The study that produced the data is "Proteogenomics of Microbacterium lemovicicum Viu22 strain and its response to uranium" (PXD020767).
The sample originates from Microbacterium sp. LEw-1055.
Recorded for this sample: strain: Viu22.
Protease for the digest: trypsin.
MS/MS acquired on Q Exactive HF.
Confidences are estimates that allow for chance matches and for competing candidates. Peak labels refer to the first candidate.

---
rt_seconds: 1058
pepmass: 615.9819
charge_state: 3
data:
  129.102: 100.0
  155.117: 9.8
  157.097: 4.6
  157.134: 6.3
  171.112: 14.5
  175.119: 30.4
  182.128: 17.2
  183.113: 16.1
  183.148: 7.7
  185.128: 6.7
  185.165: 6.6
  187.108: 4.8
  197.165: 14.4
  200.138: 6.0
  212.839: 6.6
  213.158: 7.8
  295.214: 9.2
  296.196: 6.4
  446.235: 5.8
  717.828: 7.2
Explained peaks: 175.12 (y_1 +R); 446.24 (y_4 +EAA); 717.83 (y_13^2); 200.14 (b_2 +KA); 182.13 (b_2-H2O); 183.11 (b_2-NH3); 295.21 (b_3-H2O); 296.20 (b_3-NH3)
Sequence: KALVSPTSSDEEREAAR 0.90
Mods: none
Chemical formula: C75H128N24O30
Calculated mass: 1844.9228 Da
Matched intensity: 34%
Backbone bonds with an ion: 4 of 16
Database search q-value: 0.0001
Measured neutral mass: 1844.924 Da
Order taken from the database: K1-A2, L3-V4, S5-R13, E14-A16